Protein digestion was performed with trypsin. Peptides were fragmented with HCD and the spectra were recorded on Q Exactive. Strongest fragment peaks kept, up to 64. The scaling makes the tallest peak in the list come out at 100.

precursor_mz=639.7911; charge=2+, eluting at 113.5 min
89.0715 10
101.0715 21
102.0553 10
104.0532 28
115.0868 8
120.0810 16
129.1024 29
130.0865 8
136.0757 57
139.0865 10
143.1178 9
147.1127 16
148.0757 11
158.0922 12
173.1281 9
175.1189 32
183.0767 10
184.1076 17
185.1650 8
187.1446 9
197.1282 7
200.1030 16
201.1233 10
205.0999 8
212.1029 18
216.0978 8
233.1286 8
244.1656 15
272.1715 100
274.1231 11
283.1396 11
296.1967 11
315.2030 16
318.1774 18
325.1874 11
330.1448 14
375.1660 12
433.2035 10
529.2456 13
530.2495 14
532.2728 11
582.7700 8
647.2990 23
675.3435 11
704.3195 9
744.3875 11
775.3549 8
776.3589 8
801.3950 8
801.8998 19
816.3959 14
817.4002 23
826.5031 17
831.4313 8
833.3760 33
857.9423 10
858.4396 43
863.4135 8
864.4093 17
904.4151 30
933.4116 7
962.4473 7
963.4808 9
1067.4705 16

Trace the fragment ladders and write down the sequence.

The precursor's neutral mass is 1277.568 Da, given m/z 639.7911 and charge 2+.

In the y series, reading runs from the C-terminus and begins at water plus a proton (19.018):
y1 147.1127: +128.0949 = K
y3 318.1774: +171.0647 = perhaps G + N (order unknown)
y4 433.2035: +115.0261 = D
y5 532.2728: +99.0693 = V
y6 647.2990: +115.0262 = D
y7 833.3760: +186.0770 = W
y8 904.4151: +71.0391 = A
y9 1067.4705: +163.0554 = Y
Delta (MH+ - last y): 211.10 = perhaps N + P (order unknown)

We read the b series from the N-terminus, starting from a proton (1.007):
b2 212.1029: +211.0956 = perhaps N + P (order unknown)
b3 375.1660: +163.0631 = Y

The steps fix [gap 211.0956]YAWDVD[gap 171.0647]K, where a mass stands for residues that they leave open.

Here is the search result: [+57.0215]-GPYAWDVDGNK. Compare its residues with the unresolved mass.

- [+57.0215]-GP: calculated 211.096, observed 211.0956
- GN: calculated 171.064, observed 171.0647
Whole peptide: calculated 1277.568 Da, measured 1277.568.

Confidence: strong
Fragment assignments: {"y1-H2O": 129.1024, "y1-NH3": 130.0865, "immonium Y": 136.0757, "y1": 147.1127, "a2": 184.1076, "b2": 212.1029, "y3": 318.1774, "b3": 375.1660, "y4": 433.2035, "y5": 532.2728, "y10²⁺": 582.7700, "y6": 647.2990, "y7": 833.3760, "y8": 904.4151, "y9": 1067.4705}